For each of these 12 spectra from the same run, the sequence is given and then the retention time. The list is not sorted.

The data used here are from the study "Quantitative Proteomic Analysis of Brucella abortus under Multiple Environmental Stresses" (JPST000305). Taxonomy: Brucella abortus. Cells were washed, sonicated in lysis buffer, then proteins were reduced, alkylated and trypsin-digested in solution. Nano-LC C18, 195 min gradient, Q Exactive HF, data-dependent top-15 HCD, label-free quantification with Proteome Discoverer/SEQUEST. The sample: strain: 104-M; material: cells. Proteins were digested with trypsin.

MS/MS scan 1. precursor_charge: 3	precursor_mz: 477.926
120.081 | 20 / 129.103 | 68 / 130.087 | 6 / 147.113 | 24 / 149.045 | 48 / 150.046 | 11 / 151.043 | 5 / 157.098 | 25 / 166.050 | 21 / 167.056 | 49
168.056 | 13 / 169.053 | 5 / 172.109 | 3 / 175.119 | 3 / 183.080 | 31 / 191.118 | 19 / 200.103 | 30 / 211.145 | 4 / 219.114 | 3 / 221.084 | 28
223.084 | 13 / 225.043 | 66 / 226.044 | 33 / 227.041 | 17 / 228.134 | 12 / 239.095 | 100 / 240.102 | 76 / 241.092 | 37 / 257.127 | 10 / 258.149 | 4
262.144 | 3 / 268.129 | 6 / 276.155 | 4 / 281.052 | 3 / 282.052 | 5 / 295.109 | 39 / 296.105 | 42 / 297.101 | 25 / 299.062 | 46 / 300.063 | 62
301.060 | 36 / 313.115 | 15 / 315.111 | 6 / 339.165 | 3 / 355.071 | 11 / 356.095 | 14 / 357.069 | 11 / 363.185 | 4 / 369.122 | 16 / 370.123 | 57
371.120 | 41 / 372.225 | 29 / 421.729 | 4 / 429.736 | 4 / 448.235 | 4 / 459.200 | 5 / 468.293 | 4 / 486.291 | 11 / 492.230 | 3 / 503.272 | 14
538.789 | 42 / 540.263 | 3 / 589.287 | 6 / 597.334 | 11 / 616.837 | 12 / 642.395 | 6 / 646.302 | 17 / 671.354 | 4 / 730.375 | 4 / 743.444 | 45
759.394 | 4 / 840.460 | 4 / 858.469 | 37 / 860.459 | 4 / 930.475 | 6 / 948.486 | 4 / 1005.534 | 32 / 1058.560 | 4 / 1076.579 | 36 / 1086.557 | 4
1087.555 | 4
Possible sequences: {"AQGVAFDTRPLEK": 0.99}
Annotated peaks:
ion	m/z
y1	147.113
y2	276.155
y4	486.291
y5	642.395
y6	743.444
y6++	372.225
y7	858.469
y7++	429.736
y8	1005.534
y8++	503.272
y9	1076.579
y9++	538.789
y11++	616.837
b2	200.103
b3	257.127
y1-H2O	129.103
y1-NH3	130.087
y2-H2O	258.149
y7-H2O	840.460
y9-H2O	1058.560
b3-NH3	240.102
b4-NH3	339.165
a2	172.109
internal-GVA	228.134
internal-TRPL	468.293
imm(F)	120.081
RT: 37.4 min

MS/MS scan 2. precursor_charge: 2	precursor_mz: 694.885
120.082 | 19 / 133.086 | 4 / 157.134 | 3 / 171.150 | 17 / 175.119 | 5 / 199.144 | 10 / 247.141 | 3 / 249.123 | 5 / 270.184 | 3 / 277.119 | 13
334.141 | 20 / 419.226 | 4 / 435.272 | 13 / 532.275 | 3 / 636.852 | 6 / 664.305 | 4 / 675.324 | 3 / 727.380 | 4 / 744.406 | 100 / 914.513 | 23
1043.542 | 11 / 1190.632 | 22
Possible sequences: {"VVFEGIPPDLFR": 0.99}
Annotated peaks:
ion	m/z
y1	175.119
y3	435.272
y6	744.406
y8	914.513
y9	1043.542
y10	1190.632
b2	199.144
b5	532.275
y6-NH3	727.380
a2	171.150
internal-FE-CO	249.123
internal-FE	277.119
internal-FEG	334.141
imm(F)	120.082
RT: 69.7 min

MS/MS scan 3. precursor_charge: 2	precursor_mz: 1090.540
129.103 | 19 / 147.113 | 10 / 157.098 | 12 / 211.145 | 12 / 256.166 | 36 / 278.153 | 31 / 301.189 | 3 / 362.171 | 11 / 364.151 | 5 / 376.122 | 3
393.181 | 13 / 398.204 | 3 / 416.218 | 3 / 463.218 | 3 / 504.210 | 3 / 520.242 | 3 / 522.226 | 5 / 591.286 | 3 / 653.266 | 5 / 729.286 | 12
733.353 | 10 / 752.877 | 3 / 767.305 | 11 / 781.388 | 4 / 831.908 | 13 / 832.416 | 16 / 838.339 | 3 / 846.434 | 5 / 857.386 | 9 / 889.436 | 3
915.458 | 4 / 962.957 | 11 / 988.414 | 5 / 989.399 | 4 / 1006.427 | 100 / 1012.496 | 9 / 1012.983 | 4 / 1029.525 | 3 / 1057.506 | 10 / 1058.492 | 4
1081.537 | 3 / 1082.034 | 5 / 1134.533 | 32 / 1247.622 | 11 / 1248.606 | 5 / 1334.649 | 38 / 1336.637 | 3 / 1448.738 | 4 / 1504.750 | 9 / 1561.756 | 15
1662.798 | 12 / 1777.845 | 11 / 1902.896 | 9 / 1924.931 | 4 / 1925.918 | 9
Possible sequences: {"GVVFDTGGISIKPAANMEDMK": 0.99}
Annotated peaks:
ion	m/z
y1	147.113
y2	278.153
y3	393.181
y4	522.226
y5	653.266
y6	767.305
y7	838.339
y9	1006.427
y10	1134.533
y11	1247.622
y12	1334.649
y14	1504.750
y14++	752.877
y15	1561.756
y15++	781.388
y16	1662.798
y16++	831.908
y17	1777.845
y17++	889.436
y18	1924.931
y18++	962.957
y19++	1012.496
b2	157.098
b3	256.166
b8	733.353
b9	846.434
b19	1902.896
y4-H2O	504.210
y9-H2O	988.414
y9-NH3	989.399
b10-H2O	915.458
a2	129.103
precursor-H2O++	1081.537
precursor-NH3++	1082.034
internal-VFD	362.171
internal-FDT	364.151
internal-VFDT	463.218
y16++ 13C	832.416
y18 13C	1925.918
RT: 56.9 min

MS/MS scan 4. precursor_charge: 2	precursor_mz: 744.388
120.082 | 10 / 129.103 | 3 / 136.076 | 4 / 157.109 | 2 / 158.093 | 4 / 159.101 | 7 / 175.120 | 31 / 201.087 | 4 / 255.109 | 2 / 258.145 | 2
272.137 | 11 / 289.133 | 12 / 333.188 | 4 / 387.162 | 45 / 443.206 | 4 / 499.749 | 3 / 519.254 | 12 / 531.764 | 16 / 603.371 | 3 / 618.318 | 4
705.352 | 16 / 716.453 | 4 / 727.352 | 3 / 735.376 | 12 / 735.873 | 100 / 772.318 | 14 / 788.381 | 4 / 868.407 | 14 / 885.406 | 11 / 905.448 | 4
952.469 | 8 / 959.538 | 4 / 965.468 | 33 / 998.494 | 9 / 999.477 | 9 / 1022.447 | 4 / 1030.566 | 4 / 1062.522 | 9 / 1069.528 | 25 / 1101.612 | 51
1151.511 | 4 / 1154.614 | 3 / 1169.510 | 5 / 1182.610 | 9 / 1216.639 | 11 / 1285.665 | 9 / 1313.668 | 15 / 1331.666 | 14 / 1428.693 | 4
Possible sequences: {"RDDAANELLAIMR": 0.99}
Annotated peaks:
ion	m/z
y1	175.120
y5	603.371
y6	716.453
y8	959.538
y9	1030.566
y10	1101.612
y11	1216.639
y12	1331.666
b2	272.137
b3	387.162
b7	772.318
b8	885.406
b8++	443.206
b9	998.494
b9++	499.749
b10	1069.528
b11	1182.610
b12	1313.668
y1-H2O	157.109
y1-NH3	158.093
y2-NH3	289.133
b2-NH3	255.109
a11	1154.614
a12	1285.665
precursor-H2O++	735.376
precursor-NH3++	735.873
Probably mixed in: ESFMLHYNFPPYSVGETGR, 3+, precursor 744.35. Ions: y3 333.188, y5 519.254, y6 618.318, y7 705.352, y9 965.468, b8 1022.447, y10 1062.522, b9 1169.510
RT: 62.6 min

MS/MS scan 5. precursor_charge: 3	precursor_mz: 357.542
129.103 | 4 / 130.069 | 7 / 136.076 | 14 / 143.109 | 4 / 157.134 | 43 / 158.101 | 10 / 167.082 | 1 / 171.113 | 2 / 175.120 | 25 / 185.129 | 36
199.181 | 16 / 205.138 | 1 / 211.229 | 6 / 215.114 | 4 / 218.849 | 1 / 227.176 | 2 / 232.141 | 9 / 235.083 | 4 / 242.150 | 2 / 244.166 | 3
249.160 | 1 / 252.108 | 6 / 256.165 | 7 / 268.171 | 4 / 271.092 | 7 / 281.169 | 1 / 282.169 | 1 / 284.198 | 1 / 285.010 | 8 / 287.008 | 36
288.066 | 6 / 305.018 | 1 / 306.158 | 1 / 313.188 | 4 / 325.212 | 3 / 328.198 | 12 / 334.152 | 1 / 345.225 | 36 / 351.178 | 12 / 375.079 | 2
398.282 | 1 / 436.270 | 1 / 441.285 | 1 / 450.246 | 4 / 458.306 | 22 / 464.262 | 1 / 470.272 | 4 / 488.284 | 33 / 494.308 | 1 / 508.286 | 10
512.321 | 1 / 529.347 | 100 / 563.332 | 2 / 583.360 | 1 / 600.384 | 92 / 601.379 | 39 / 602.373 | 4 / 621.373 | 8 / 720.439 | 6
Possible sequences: {"VNHVLYLGR": 0.99}
Annotated peaks:
ion	m/z
y1	175.120
y2	232.141
y3	345.225
y4	508.286
y5	621.373
y6	720.439
b3	351.178
b4	450.246
b5	563.332
b5++	282.169
y2-NH3	215.114
y3-NH3	328.198
b3-NH3	334.152
internal-NHVL	464.262
imm(Y)	136.076
RT: 34.4 min

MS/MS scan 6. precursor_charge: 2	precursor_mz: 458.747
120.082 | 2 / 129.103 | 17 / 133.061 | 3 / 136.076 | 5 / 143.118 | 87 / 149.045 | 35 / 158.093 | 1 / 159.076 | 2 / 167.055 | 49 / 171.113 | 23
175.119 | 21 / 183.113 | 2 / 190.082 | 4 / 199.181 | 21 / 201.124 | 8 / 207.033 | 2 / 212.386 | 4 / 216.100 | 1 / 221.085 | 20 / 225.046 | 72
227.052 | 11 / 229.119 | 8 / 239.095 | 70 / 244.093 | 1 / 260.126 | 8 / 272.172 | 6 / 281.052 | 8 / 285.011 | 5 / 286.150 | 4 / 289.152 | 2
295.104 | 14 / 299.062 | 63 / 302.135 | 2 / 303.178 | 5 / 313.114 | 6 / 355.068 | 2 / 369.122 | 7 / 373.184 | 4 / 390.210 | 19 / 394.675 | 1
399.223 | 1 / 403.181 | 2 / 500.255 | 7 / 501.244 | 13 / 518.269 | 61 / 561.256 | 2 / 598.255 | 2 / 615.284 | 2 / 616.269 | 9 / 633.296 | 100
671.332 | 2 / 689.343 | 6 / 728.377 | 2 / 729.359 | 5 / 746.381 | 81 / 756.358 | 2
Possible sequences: {"GIIDQSQR": 0.99}
Annotated peaks:
ion	m/z
y1	175.119
y2	303.178
y3	390.210
y4	518.269
y5	633.296
y6	746.381
b2	171.113
b4	399.223
y1-NH3	158.093
y2-NH3	286.150
y3-NH3	373.184
y4-H2O	500.255
y4-NH3	501.244
y5-H2O	615.284
y5-NH3	616.269
y6-H2O	728.377
y6-NH3	729.359
a2	143.118
internal-ID-CO	201.124
internal-QS	216.100
internal-ID	229.119
internal-DQ	244.093
RT: 21.2 min

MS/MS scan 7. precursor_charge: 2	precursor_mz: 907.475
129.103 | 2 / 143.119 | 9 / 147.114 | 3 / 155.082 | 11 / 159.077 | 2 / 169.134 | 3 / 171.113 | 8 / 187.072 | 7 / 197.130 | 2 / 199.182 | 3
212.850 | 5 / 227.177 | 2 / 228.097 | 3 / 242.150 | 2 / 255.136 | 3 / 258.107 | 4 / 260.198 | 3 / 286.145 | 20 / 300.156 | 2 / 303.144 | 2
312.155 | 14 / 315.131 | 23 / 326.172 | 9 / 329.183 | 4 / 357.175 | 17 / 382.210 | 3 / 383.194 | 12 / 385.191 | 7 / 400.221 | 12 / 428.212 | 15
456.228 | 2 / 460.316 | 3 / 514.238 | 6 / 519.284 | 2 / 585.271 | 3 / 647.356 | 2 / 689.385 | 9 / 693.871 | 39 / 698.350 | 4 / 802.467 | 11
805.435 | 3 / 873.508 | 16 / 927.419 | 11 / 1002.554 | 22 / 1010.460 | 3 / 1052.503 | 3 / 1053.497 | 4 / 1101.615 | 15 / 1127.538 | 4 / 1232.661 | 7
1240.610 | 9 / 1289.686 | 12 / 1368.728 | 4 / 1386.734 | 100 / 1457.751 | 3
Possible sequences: {"GLDAAPGMVEALNDTVLK": 0.99}
Annotated peaks:
ion	m/z
y1	147.114
y2	260.198
y4	460.316
y6	689.385
y7	802.467
y8	873.508
y9	1002.554
y10	1101.615
y11	1232.661
y12	1289.686
y13	1386.734
y13++	693.871
y14	1457.751
b2	171.113
b3	286.145
b4	357.175
b5	428.212
y1-H2O	129.103
y13-H2O	1368.728
a2	143.119
a4	329.183
a5	400.221
internal-PG	155.082
internal-DA-CO	159.077
internal-DA	187.072
internal-DAA	258.107
internal-LDA	300.156
internal-PGMV	385.191
internal-PGMVE	514.238
internal-PGMVEA	585.271
RT: 68.3 min

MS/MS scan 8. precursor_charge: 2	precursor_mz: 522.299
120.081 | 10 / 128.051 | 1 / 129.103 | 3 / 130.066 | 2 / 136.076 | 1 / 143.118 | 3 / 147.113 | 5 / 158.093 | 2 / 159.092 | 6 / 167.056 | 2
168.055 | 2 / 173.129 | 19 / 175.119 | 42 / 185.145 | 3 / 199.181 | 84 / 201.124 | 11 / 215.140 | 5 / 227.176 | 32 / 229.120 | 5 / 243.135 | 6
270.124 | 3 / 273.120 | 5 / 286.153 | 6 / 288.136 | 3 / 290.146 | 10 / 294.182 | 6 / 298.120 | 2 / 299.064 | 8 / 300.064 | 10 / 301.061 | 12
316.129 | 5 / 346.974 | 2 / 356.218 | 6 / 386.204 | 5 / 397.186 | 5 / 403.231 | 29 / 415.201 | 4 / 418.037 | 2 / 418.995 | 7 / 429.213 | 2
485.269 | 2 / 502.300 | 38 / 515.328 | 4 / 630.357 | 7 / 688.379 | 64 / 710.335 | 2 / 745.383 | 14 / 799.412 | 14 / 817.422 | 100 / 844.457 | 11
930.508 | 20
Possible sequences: {"LLEWVIDR": 0.99}
Annotated peaks:
ion	m/z
y1	175.119
y2	290.146
y3	403.231
y4	502.300
y5	688.379
y6	817.422
y7	930.508
b2	227.176
b3	356.218
y1-NH3	158.093
y2-NH3	273.120
y3-NH3	386.204
y4-NH3	485.269
y6-H2O	799.412
a2	199.181
internal-ID-CO	201.124
internal-LE-CO	215.140
internal-ID	229.120
internal-LE	243.135
internal-WV	286.153
internal-EW-CO	288.136
internal-EW-H2O	298.120
internal-EW	316.129
internal-EWV-H2O	397.186
internal-EWV	415.201
internal-LEW	429.213
imm(W)	159.092
RT: 61.5 min

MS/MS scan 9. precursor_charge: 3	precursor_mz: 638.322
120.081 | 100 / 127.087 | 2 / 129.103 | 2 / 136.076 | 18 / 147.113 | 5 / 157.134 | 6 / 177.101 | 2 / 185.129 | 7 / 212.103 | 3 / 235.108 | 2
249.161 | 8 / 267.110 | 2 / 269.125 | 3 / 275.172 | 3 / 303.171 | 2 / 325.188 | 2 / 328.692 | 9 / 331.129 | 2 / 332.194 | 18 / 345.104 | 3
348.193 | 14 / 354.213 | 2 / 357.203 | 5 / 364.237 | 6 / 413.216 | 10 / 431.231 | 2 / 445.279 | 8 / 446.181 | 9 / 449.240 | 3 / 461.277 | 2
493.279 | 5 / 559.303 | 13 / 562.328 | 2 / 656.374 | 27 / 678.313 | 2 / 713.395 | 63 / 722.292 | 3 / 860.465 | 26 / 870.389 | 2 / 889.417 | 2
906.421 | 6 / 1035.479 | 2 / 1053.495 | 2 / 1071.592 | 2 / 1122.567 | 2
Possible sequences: {"IAYLTGGDDFFGPNLGGAK": 0.99}
Annotated peaks:
ion	m/z
y1	147.113
y3	275.172
y4	332.194
y5	445.279
y7	656.374
y7++	328.692
y8	713.395
y8++	357.203
y9	860.465
y11	1122.567
b2	185.129
b3	348.193
b4	461.277
b5	562.328
b9	906.421
b10	1053.495
y1-H2O	129.103
b10-H2O	1035.479
a2	157.134
internal-PN	212.103
internal-AY	235.108
internal-GPN	269.125
internal-PNL	325.188
internal-TGGD	331.129
internal-GGDD	345.104
internal-AYLT	449.240
imm(F)	120.081
imm(Y)	136.076
RT: 66.1 min

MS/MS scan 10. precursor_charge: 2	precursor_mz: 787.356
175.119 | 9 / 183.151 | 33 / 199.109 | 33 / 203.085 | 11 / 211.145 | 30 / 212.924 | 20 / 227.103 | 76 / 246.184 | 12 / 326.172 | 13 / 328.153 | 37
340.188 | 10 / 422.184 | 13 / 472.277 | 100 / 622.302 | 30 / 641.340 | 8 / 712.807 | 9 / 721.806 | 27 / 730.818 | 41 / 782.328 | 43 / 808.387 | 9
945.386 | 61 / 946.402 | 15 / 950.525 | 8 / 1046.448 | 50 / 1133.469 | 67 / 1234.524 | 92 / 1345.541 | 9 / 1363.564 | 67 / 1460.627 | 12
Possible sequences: {"LPETSTYC[Carbamidomethyl]SLC[Carbamidomethyl]SR": 0.99}
Annotated peaks:
ion	m/z
y1	175.119
y3	422.184
y5	622.302
y6	782.328
y7	945.386
y8	1046.448
y9	1133.469
y10	1234.524
y11	1363.564
y12	1460.627
y12++	730.818
b2	211.145
b3	340.188
y11-H2O	1345.541
y12-H2O++	721.806
a2	183.151
internal-PE-CO	199.109
internal-PE	227.103
internal-PET	328.153
RT: 38.9 min

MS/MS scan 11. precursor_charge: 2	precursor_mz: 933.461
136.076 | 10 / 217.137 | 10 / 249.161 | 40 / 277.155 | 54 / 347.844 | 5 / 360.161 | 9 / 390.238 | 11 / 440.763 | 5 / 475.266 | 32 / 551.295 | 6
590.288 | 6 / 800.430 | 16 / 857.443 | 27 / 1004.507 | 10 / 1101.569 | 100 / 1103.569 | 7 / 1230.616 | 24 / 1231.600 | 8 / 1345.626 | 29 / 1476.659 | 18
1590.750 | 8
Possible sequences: {"YLLMDEPFGPLDAQTR": 0.99}
Annotated peaks:
ion	m/z
y4	475.266
y5	590.288
y7	800.430
y8	857.443
y9	1004.507
y10	1101.569
y10++	551.295
y11	1230.616
y12	1345.626
y13	1476.659
b2	277.155
b3	390.238
b14	1590.750
a2	249.161
internal-LMD	360.161
imm(Y)	136.076
RT: 69.6 min

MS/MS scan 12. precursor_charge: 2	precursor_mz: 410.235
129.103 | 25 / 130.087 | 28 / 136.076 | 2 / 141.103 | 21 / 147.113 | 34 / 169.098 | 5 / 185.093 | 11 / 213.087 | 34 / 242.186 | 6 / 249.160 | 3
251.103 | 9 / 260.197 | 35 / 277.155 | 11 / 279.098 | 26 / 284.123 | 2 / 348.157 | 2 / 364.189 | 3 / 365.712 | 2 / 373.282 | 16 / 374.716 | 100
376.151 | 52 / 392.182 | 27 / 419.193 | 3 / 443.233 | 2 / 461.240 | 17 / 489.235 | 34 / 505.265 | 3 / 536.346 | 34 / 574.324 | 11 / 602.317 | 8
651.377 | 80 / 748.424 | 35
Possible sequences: {"APDYLLK": 0.99}
Annotated peaks:
ion	m/z
y1	147.113
y2	260.197
y3	373.282
y4	536.346
y5	651.377
y6	748.424
y6++	374.716
b2	169.098
b3	284.123
y1-H2O	129.103
y1-NH3	130.087
y2-H2O	242.186
y6-H2O++	365.712
a2	141.103
internal-PD-CO	185.093
internal-PD	213.087
internal-YL-CO	249.160
internal-DY-CO	251.103
internal-YL	277.155
internal-DY	279.098
internal-PDY	376.151
internal-DYL	392.182
internal-PDYL	489.235
internal-DYLL	505.265
internal-PDYLL	602.317
imm(Y)	136.076
RT: 38.1 min